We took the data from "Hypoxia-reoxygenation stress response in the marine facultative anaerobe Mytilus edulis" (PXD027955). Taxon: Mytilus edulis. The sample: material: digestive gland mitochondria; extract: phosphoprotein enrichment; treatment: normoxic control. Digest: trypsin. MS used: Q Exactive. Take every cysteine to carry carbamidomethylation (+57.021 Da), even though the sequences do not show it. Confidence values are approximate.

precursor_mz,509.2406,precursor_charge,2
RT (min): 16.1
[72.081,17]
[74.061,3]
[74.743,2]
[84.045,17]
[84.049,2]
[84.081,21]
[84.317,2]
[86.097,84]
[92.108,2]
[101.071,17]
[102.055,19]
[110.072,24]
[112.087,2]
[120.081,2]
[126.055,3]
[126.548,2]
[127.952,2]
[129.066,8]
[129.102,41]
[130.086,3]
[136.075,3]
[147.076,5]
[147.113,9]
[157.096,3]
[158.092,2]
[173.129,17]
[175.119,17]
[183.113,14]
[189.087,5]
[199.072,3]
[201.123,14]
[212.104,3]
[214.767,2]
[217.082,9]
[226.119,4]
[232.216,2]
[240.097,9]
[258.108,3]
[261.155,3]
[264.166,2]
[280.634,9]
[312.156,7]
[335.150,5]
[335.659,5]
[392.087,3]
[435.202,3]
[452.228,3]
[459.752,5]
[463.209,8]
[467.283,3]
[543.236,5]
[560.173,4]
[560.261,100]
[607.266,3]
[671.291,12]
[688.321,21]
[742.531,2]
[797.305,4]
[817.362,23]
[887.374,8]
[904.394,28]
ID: LSEQPQCR 0.99
Precursor error: -4.2 ppm; Intensity explained: 70%; Cleavages seen: 7 of 7; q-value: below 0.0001; Taxon: Mytilus edulis; Stretches of unproven order: none
Matched peaks:
imm(E-H2O)	84.045
imm(L/I)	86.097
imm(Q)	101.071
imm(E)	102.055
imm(R-NH3)	112.087
y1-NH3	158.092
a2	173.129
y1	175.119
b2-H2O	183.113
internal-SE-CO	189.087
internal-SE-H2O	199.072
b2	201.123
internal-SE	217.082
internal-QP	226.119
internal-EQ-H2O	240.097
internal-EQ	258.108
y4++	280.634
b3-H2O	312.156
y2	335.150
y3	463.209
y4-NH3	543.236
y4	560.261
y5-NH3	671.291
y5	688.321
y6	817.362
y7-NH3	887.374
y7	904.394